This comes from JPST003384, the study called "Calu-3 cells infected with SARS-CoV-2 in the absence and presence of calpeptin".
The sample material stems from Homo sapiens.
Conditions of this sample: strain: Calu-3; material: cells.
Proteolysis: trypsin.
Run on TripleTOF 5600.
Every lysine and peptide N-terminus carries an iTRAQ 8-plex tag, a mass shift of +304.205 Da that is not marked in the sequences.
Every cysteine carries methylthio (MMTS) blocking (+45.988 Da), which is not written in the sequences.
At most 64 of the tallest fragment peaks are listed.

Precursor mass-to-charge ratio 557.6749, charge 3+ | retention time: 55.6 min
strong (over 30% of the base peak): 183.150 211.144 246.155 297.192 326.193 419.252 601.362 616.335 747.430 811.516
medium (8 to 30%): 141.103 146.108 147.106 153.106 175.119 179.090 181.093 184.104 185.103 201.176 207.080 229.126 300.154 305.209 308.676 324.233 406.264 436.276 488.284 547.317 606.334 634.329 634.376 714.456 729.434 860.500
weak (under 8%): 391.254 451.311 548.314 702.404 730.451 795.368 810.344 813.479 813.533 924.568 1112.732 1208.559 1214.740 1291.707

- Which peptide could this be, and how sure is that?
  NQSLIPLLLEAR
Match confidence: near certain, 99%

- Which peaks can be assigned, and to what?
  175.119 is y1, 183.150 is IP-CO internal, 211.144 is IP internal, 229.126 is y2-NH3, 246.155 is y2, 391.254 is a1, 419.252 is b1, 488.284 is y4, 547.317 is b2, 601.362 is y5, 616.335 is b3-H2O, 714.456 is y6, 747.430 is b4, 811.516 is y7, 860.500 is b5

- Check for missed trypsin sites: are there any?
  No missed sites.

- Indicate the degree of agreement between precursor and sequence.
  Since the calculated m/z is 557.6751, the error works out to -0.3 ppm.

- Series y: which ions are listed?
  y1, y2, y4, y5, y6 and y7.